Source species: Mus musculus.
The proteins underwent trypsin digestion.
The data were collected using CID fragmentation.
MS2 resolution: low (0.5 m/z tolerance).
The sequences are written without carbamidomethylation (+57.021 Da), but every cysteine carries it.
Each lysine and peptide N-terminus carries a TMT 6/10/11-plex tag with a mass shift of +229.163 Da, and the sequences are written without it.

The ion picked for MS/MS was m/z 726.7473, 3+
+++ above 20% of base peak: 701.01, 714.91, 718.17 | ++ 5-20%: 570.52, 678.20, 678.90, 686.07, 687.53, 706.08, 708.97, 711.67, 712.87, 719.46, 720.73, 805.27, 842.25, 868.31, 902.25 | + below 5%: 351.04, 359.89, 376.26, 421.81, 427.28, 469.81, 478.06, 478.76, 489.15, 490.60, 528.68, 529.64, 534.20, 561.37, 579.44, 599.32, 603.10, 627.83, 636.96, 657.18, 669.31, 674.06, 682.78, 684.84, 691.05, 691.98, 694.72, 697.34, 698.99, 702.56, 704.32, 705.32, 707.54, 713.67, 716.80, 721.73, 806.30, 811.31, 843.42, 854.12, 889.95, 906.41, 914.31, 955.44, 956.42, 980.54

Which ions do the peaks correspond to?
y1 +K = 376.26 | y5 = 718.17 | y6 +S = 805.27 | y7 +T = 906.41 | b7 = 955.44 | b11++ = 687.53 | b9-H2O++ = 570.52 | a3 = 489.15 | precursor-H2O+++ = 720.73 | y6 isotope = 806.30

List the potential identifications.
{"GTEVIIITTDTSPSGTK": "high"}

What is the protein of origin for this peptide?
Ankyrin repeat domain 34A (Ankrd34a, B2RW11), residues 138 to 154.

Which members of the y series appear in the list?
y1, y5, y6 and y7.